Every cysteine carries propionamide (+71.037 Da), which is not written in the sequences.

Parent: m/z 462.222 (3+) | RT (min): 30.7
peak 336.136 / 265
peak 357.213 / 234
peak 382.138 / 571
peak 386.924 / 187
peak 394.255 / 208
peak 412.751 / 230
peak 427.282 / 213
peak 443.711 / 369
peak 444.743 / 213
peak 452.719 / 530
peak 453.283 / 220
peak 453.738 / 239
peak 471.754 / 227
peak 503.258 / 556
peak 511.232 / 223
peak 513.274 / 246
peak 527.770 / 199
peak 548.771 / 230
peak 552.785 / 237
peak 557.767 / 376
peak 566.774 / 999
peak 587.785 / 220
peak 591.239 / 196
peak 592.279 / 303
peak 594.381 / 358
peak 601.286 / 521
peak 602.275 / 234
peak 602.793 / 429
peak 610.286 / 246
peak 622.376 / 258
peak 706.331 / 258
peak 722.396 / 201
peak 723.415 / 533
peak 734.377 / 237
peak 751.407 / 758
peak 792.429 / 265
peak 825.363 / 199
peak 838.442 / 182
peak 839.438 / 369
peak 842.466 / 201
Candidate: EDHPARPTVESF - confident
Backbone bonds with an ion: 6 of 11 | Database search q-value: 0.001 | Source protein: Plectin (PLEC, Q15149) | Position in protein: 822-833 | Protein's organism: Homo sapiens | Precursor neutral mass: 1383.644 Da | Specificity: one end was not made by the enzyme
Fragment ions:
peak 336.136 / 265 "n/a"
peak 357.213 / 234 "n/a"
peak 382.138 / 571 "b3"
peak 386.924 / 187 "n/a"
peak 394.255 / 208 "n/a"
peak 412.751 / 230 "n/a"
peak 427.282 / 213 "n/a"
peak 443.711 / 369 "b8-H2O²⁺"
peak 444.743 / 213 "n/a"
peak 452.719 / 530 "b8²⁺"
peak 453.283 / 220 "n/a"
peak 453.738 / 239 "y8²⁺"
peak 471.754 / 227 "n/a"
peak 503.258 / 556 "n/a"
peak 511.232 / 223 "n/a"
peak 513.274 / 246 "n/a"
peak 527.770 / 199 "n/a"
peak 548.771 / 230 "n/a"
peak 552.785 / 237 "n/a"
peak 557.767 / 376 "b10-H2O²⁺"
peak 566.774 / 999 "b10²⁺"
peak 587.785 / 220 "n/a"
peak 591.239 / 196 "n/a"
peak 592.279 / 303 "n/a"
peak 594.381 / 358 "n/a"
peak 601.286 / 521 "b11-H2O²⁺"
peak 602.275 / 234 "n/a"
peak 602.793 / 429 "n/a"
peak 610.286 / 246 "b11²⁺"
peak 622.376 / 258 "n/a"
peak 706.331 / 258 "b6"
peak 722.396 / 201 "n/a"
peak 723.415 / 533 "n/a"
peak 734.377 / 237 "n/a"
peak 751.407 / 758 "n/a"
peak 792.429 / 265 "n/a"
peak 825.363 / 199 "n/a"
peak 838.442 / 182 "n/a"
peak 839.438 / 369 "n/a"
peak 842.466 / 201 "n/a"

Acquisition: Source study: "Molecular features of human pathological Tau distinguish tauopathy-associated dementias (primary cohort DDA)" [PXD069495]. Source species: Homo sapiens. Peptides were generated by digestion with trypsin. Instrument used: timsTOF Pro.